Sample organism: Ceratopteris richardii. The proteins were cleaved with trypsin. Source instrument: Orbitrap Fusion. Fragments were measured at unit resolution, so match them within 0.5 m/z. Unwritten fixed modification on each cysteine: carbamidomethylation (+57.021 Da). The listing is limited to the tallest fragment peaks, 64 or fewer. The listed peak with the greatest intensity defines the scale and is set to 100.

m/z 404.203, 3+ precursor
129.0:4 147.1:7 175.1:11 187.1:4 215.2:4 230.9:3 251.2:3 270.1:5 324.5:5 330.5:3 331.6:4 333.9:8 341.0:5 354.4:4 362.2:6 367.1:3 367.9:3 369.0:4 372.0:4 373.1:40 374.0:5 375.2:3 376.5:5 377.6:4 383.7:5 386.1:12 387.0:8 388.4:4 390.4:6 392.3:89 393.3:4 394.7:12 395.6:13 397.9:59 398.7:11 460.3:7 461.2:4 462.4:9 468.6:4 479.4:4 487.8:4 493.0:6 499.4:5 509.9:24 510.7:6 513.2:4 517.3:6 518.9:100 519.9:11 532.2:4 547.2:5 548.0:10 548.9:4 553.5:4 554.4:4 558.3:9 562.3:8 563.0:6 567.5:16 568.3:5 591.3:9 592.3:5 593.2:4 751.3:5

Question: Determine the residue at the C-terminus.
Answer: Lysine, written K.

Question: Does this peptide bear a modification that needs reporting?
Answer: None to report.

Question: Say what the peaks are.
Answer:
y3: 373.1
y4: 460.3
y5: 517.3
y8++: 462.4
y9++: 518.9
y10++: 562.3
b2: 175.1
b7: 751.3
y9-H2O++: 509.9
b3-H2O: 270.1
y3 M+1: 374.0

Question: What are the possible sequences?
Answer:
1) SSIKDYGSPEK (confidence 99%)

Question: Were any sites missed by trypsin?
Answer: 1, located after K4.